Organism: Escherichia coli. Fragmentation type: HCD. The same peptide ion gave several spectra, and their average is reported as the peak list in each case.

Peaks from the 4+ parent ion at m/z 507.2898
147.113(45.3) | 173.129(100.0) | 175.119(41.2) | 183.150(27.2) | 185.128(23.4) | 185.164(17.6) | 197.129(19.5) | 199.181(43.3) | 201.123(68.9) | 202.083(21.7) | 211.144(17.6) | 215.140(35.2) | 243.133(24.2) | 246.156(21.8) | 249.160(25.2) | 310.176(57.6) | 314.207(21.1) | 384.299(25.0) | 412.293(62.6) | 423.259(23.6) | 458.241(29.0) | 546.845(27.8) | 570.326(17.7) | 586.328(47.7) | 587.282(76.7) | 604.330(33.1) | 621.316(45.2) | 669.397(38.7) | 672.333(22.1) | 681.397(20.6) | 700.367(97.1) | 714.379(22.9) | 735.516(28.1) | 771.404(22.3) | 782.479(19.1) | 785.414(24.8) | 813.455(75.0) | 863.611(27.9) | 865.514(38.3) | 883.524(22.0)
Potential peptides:
1. KLAVPLIKNN(deam)YGQYLYK | uncertain, 55%
2. KLAVPLIKN(deam)NYGQYLYK | uncertain, 45%
These differ only in where the modification sits.
Protein match: Glucose-1-phosphate thymidylyltransferase 1 (rfbA, P37744)
Species: Escherichia coli
Fragment matches (top candidate):
  147.11 y1
  310.18 y2
  384.30 a4
  412.29 b4
  423.26 y3
  546.85 b10^2
  586.33 y4
  681.40 internal-PLIKNN(deam)
  714.38 y5
  735.52 b7
  771.40 y6
  863.61 b8